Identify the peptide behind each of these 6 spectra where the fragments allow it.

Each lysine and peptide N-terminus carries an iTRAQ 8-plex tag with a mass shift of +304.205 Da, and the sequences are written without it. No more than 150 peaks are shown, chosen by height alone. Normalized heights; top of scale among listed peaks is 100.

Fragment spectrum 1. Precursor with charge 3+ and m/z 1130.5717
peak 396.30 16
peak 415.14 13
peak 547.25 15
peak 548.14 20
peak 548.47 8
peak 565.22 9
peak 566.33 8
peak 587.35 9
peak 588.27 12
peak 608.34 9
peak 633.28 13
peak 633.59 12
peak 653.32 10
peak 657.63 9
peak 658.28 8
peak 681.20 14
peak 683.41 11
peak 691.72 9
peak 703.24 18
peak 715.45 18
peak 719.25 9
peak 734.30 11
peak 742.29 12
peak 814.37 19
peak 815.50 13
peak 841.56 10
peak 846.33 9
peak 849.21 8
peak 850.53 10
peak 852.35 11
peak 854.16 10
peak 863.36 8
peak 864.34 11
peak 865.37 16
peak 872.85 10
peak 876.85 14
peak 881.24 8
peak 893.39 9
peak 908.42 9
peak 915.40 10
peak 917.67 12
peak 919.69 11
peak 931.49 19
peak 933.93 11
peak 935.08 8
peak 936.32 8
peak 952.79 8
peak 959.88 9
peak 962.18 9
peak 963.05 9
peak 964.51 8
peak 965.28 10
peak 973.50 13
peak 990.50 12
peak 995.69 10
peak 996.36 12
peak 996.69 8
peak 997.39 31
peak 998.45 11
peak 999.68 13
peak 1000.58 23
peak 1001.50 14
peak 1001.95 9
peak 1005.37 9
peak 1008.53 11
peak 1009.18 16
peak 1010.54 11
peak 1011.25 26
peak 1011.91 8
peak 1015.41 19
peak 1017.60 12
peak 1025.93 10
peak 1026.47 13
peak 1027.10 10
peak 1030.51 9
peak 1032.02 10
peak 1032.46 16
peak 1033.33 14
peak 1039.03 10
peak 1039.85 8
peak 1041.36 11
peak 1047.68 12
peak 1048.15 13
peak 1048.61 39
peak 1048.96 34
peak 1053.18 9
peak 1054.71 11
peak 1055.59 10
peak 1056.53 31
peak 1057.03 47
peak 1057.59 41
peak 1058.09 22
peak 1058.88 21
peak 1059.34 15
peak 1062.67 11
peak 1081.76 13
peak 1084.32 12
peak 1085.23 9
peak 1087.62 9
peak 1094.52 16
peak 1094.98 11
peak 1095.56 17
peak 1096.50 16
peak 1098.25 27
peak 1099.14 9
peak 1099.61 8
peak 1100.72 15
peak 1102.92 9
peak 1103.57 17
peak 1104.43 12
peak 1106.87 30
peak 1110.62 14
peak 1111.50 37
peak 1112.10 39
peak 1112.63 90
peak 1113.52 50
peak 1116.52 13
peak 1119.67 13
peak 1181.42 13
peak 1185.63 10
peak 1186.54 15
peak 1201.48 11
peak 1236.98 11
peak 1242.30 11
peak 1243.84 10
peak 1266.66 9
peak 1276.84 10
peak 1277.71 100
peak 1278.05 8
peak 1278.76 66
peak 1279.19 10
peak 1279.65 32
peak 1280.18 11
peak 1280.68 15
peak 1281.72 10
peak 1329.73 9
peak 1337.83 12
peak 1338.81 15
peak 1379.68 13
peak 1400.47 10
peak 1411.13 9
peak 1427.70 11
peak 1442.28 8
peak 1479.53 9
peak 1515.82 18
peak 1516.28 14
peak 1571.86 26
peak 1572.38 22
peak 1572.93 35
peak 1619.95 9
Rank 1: no reliable match

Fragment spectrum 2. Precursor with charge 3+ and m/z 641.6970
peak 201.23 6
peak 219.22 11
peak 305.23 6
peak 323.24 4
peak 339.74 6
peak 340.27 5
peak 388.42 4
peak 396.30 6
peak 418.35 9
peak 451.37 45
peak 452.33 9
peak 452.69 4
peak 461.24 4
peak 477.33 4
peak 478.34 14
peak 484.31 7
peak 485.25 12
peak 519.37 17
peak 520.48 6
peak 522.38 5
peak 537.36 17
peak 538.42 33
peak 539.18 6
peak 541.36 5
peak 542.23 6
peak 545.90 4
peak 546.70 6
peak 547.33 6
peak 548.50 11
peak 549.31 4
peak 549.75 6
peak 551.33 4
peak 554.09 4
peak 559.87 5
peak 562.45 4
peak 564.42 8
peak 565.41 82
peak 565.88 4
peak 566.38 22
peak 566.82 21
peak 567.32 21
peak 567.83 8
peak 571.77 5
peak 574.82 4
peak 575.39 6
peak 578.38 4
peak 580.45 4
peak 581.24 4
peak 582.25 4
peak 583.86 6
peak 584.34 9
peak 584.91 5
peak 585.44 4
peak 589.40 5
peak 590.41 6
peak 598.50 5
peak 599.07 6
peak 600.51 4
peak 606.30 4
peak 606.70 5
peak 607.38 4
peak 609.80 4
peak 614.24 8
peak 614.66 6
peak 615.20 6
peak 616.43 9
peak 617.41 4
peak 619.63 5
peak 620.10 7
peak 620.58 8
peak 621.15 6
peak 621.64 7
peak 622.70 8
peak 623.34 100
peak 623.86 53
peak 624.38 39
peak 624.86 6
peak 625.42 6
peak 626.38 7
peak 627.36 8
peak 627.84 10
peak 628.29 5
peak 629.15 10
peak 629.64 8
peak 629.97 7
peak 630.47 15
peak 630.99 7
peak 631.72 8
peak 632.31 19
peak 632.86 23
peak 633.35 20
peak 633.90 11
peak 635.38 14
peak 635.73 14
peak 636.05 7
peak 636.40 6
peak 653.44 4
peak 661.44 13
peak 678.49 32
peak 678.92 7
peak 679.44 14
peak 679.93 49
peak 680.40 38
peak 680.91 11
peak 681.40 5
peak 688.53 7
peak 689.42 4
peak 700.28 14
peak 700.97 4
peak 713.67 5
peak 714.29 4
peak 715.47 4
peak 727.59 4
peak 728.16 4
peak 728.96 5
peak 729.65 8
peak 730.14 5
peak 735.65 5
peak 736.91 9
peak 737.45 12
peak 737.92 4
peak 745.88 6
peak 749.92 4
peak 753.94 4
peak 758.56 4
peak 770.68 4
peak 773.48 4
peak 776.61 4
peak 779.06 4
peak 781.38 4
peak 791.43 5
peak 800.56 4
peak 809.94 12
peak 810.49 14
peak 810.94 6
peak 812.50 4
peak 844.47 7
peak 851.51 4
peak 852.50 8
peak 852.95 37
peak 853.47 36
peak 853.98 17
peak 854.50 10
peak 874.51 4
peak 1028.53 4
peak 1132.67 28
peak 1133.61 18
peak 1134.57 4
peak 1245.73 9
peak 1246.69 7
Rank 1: LTPEEEEILNK, almost certain, 98%
Calculated mass: 1922.0822 Da | Error: -6.8 ppm | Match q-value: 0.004
Fragment assignments:
| m/z | ion |
|---|---|
| 623.34 | b8++ |
| 565.41 | y2 |
| 679.93 | b9++ |
| 451.37 | y1 |
| 678.49 | y3 |
| 1132.67 | b7 |
| 566.82 | b7++ |
| 1133.61 | b7 iso1 |
| 519.37 | b2 |
| 635.73 | precursor-H2O+++ |
| 661.44 | y3-NH3 |
| 616.43 | b3 |
| 418.35 | b1 |
| 1245.73 | b8 |
| 452.33 | y1 iso1 |
| 736.91 | b10++ |
| 1246.69 | b8 iso1 |
| 520.48 | b2 iso1 |
| 617.41 | b3 iso1 |
| 874.51 | b5 |

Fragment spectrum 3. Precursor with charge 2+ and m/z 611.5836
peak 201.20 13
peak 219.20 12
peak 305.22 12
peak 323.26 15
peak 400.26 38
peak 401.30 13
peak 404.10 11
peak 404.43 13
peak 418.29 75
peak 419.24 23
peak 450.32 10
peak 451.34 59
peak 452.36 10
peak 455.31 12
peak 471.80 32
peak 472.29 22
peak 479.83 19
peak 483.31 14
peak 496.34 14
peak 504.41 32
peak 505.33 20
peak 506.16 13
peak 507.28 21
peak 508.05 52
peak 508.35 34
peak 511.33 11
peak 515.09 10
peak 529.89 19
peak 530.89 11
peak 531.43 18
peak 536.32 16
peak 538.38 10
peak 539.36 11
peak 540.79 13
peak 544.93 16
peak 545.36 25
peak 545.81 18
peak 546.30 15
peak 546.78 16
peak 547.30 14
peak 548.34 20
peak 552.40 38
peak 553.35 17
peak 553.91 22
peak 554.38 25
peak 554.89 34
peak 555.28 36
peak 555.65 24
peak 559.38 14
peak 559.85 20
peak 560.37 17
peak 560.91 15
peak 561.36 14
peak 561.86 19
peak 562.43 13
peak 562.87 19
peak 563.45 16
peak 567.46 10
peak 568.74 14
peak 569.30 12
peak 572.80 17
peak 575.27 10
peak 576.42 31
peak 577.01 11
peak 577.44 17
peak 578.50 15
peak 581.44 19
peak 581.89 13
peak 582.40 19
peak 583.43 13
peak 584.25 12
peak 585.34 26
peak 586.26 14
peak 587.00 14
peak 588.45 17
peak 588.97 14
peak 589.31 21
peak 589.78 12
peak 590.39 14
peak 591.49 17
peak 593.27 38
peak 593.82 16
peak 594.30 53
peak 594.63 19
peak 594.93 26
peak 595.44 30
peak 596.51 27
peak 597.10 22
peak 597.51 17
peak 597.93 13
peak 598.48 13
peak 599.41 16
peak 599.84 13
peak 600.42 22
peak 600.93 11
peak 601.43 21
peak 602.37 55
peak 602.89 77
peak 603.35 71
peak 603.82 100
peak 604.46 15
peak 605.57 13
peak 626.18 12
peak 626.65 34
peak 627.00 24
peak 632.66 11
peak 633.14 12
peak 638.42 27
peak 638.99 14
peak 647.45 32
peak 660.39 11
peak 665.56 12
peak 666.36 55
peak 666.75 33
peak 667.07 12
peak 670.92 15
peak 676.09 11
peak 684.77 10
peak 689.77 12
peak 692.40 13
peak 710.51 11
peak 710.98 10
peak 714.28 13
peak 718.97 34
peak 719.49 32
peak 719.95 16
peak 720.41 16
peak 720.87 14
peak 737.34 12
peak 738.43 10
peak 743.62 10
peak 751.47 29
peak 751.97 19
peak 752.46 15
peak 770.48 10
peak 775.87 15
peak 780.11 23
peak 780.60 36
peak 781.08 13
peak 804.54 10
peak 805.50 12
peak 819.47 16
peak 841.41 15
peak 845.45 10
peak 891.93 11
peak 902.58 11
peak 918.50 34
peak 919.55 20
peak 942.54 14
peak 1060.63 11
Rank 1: not identified

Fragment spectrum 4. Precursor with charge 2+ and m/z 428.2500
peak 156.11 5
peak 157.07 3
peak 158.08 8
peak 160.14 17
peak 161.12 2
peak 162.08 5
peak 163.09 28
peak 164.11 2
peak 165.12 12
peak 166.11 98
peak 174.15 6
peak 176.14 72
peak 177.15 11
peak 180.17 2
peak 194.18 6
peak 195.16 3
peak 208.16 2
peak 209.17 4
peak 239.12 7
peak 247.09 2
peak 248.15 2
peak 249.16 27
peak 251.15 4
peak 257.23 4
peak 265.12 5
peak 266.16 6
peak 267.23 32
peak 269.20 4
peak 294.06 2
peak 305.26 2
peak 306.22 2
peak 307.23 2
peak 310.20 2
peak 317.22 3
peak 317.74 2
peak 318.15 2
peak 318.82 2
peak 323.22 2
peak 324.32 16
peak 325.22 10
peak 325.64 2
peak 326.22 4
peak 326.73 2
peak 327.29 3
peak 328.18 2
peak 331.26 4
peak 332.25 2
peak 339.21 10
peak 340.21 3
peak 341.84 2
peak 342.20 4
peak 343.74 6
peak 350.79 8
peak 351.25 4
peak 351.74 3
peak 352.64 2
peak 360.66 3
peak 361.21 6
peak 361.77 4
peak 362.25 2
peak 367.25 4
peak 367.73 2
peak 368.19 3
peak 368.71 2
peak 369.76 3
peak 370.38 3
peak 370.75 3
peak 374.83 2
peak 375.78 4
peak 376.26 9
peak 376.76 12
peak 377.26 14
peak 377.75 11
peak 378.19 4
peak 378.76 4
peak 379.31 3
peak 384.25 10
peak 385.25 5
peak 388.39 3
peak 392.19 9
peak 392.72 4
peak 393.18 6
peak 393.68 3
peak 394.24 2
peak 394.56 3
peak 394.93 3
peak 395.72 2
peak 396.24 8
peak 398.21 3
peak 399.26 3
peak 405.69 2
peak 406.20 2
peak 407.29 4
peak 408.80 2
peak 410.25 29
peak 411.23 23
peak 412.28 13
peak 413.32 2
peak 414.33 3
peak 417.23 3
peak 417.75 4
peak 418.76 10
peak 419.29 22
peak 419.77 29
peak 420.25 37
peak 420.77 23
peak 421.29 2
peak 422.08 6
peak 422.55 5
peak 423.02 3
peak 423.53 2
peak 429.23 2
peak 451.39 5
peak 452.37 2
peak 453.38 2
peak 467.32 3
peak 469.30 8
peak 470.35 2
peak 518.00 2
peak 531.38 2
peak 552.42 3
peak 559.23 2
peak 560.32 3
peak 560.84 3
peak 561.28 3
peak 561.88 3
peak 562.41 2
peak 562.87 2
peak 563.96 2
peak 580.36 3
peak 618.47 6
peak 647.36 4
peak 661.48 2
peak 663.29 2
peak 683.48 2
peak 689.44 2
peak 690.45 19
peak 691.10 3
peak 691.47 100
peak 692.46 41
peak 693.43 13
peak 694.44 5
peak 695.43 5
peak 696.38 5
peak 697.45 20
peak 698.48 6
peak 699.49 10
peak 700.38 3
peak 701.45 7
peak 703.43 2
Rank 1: unassigned

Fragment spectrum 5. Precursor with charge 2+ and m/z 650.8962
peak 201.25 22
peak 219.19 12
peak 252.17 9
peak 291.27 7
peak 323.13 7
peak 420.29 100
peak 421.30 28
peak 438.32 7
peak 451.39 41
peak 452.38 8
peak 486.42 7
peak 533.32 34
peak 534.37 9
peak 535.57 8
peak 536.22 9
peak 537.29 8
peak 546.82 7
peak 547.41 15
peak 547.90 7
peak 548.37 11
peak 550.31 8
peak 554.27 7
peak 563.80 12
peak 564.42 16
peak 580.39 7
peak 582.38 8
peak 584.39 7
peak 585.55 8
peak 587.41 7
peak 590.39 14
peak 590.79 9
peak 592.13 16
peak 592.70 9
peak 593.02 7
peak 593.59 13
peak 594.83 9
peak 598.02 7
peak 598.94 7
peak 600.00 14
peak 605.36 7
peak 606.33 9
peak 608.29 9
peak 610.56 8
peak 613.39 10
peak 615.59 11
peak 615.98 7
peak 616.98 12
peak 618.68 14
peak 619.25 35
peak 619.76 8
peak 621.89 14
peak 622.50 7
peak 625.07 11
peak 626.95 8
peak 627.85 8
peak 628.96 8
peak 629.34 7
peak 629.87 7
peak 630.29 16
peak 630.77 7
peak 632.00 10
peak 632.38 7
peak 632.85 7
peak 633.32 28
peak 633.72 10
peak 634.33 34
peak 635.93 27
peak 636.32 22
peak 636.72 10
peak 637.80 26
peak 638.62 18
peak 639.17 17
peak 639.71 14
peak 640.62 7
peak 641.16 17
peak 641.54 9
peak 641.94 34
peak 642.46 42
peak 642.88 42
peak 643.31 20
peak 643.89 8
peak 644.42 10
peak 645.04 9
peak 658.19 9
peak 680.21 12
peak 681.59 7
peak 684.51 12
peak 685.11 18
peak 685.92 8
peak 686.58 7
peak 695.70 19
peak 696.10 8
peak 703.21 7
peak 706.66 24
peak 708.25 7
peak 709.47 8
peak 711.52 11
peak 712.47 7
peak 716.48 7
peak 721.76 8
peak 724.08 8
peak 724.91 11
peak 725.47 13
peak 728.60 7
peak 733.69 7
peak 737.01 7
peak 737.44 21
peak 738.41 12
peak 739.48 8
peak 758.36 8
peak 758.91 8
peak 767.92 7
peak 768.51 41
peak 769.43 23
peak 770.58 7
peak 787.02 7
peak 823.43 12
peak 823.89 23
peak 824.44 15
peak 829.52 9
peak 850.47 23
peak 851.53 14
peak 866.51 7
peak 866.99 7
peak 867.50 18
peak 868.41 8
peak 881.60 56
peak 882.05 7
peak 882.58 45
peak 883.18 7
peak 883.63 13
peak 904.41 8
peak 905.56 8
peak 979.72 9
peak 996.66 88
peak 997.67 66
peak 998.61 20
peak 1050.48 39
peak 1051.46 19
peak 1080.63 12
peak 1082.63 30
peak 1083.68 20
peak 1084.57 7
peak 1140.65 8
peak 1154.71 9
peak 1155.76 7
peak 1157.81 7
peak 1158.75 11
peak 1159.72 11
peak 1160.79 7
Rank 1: GGGGGFLK, more likely than not, 65%
Fragment assignments:
| m/z | ion |
|---|---|
| 882.58 | y6 |
| 451.39 | y1 |
| 768.51 | y4 |
| 641.94 | precursor-H2O++ |
| 533.32 | b4 |
| 769.43 | y4 iso1 |
| 850.47 | b7 |
| 737.44 | b6 |
| 564.42 | y2 |
| 547.41 | y2-NH3 |
| 851.53 | b7 iso1 |
| 590.39 | b5 |
| 738.41 | b6 iso1 |
| 711.52 | y3 |
| 534.37 | b4 iso1 |
| 452.38 | y1 iso1 |

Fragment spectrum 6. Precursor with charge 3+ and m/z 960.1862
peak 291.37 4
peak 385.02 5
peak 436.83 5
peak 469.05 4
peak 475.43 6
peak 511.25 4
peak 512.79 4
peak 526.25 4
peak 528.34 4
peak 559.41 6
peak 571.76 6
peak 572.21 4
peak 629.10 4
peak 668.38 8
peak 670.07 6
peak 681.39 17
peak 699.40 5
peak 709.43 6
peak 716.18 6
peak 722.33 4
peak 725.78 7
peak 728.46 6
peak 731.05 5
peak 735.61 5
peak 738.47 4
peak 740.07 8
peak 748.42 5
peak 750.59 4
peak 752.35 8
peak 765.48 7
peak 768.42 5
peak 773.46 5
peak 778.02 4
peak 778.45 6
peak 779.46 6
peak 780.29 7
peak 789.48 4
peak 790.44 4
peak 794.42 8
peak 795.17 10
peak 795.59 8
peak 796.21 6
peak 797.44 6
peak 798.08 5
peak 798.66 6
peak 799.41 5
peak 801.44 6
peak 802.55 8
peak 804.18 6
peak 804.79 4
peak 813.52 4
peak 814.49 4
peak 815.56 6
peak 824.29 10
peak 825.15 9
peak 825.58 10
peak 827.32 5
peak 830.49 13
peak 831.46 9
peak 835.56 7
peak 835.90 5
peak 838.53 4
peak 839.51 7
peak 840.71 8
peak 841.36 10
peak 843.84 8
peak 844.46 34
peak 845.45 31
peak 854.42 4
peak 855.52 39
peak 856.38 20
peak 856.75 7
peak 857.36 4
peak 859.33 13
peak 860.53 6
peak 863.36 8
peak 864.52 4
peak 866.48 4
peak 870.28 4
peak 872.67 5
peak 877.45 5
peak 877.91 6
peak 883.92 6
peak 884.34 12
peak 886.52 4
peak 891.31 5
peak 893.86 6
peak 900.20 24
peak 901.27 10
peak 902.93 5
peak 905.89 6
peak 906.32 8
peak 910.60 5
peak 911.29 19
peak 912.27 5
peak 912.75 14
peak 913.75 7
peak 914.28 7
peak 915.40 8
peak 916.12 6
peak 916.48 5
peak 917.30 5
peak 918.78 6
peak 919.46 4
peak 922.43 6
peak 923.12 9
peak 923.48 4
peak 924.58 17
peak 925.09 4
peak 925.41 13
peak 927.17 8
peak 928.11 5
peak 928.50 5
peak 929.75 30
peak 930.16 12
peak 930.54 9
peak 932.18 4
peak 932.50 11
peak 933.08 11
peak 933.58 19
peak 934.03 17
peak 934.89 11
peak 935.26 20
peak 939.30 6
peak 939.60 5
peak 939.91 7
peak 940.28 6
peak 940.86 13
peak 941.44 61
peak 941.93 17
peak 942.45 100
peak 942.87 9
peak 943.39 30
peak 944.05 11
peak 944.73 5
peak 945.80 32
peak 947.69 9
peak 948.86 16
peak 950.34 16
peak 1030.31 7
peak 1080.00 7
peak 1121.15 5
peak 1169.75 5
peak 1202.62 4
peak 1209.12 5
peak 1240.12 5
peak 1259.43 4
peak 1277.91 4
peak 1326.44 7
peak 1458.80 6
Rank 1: no peptide assigned

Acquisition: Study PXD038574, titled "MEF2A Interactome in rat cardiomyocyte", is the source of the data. Source organism: Rattus norvegicus. Experimental condition: strain: Sprague Dawley; material: primary neonatal cardiomyocytes; treatment: anti-Flag immunoprecipitation; medium: DMEM/F12 with 10% fetal bovine serum; mixed conditions: 3 Flag-MEF2A transfected and 3 non-transfected control IPs. For digestion, trypsin was used. Measured on Orbitrap Fusion (CID). The fragment scans are low resolution (about ±0.5 m/z).